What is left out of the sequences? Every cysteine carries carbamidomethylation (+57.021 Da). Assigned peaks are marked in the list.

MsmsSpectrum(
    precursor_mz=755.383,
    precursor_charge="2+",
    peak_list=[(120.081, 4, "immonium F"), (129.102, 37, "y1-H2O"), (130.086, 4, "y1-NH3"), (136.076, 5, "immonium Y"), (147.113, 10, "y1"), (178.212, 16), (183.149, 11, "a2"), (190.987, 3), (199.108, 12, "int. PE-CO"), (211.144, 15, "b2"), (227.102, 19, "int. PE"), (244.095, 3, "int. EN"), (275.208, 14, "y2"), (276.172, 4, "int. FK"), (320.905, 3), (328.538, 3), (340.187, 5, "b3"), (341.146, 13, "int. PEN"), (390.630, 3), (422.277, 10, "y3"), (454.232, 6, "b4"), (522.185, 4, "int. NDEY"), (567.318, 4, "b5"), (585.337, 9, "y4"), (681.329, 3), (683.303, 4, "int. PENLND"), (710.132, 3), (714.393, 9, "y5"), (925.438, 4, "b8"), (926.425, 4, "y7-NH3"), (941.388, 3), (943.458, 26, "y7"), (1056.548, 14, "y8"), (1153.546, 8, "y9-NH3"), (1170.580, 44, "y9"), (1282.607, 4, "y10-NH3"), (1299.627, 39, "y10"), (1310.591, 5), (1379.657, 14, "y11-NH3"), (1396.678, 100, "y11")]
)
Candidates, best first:
- LPENLNDEYFKK 99%
Modifications: none
Matched intensity: 92%
Cleavages seen: 10 of 11
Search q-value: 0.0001
From protein: Large ribosomal subunit protein eL6 (LOC113503104, A0A7E5WJ27)
Position in protein: 185-196
Organism: Trichoplusia ni
Measured neutral mass: 1508.751 Da

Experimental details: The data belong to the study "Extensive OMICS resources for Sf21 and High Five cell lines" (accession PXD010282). Species in the dataset: Spodoptera frugiperda and Trichoplusia ni. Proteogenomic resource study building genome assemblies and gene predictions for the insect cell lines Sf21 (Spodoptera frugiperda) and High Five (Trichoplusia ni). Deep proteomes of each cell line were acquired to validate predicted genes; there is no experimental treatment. The digestion used trypsin. The software merged each recognised isotope cluster into one peak at charge 1.